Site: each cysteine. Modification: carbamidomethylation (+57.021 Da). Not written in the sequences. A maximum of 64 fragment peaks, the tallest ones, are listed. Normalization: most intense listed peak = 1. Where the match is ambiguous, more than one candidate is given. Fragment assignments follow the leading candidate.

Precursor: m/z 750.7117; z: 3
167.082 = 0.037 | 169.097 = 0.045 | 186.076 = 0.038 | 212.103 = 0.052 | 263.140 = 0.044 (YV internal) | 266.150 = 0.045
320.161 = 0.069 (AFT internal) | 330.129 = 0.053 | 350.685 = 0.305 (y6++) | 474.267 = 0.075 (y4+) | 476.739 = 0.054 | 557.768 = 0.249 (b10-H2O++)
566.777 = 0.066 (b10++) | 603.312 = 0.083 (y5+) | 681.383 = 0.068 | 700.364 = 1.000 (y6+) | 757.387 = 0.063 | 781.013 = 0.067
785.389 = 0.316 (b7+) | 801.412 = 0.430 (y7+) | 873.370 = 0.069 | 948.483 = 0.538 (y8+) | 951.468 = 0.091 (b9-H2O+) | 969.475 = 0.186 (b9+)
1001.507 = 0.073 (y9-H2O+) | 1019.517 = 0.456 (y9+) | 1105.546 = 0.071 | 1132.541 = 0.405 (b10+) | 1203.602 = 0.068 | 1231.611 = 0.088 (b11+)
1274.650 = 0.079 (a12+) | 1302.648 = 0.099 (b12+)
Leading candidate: DQGNRITPSYVAFTPEGERL
P(correct): 90%
Mods: none; Molecular formula: C98H152N28O33; Calculated monoisotopic mass: 2249.1077 Da; Matched intensity: 86%; Backbone bonds with an ion: 9 of 19; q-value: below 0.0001; Source protein: Endoplasmic reticulum chaperone BiP (Hspa5, P20029); Residues: 57-76; Observed mass: 2249.113 Da; Stretches of unproven order: D1-T7, P8-S9, G17-L20

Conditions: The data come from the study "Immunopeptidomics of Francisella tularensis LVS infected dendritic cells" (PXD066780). These peptides were analyzed without prior protease digestion. Instrument used: Q Exactive.